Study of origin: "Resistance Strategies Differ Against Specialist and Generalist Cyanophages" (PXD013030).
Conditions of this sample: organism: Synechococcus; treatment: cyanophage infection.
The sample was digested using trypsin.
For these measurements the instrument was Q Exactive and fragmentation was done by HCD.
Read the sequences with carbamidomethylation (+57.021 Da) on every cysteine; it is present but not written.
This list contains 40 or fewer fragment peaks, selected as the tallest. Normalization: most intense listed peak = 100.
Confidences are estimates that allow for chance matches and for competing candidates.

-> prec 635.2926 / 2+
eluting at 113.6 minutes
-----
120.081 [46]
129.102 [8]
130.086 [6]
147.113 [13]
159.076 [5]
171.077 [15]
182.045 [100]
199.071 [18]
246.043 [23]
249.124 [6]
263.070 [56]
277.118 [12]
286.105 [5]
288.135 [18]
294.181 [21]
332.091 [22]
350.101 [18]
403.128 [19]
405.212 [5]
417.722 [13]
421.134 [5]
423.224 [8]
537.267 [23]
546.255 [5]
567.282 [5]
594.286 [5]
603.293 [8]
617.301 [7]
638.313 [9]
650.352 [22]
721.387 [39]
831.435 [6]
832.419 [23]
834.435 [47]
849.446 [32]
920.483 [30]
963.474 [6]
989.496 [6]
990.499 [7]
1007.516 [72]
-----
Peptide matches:
1. DM[Oxidation]SAQALNEFK - almost certain
Modifications: oxidation on M2
Precursor error: -0.0 ppm
Bond coverage: 9 of 10
Precursor neutral mass: 1268.571 Da
Matched peaks:
- 120.081: imm F
- 129.102: y1-H2O
- 130.086: y1-NH3
- 147.113: y1
- 159.076: internal SA
- 199.071: b2-CH4SO
- 249.124: internal EF-CO
- 263.070: b2
- 277.118: internal EF
- 286.105: b3-CH4SO
- 294.181: y2
- 332.091: b3-H2O
- 350.101: b3
- 403.128: b4-H2O
- 405.212: y3-H2O
- 423.224: y3
- 537.267: y4
- 603.293: precursor-CH4SO^2
- 650.352: y5
- 721.387: y6
- 831.435: y7-H2O
- 832.419: y7-NH3
- 849.446: y7
- 920.483: y8
- 989.496: y9-H2O
- 990.499: y9-H2O iso1
- 1007.516: y9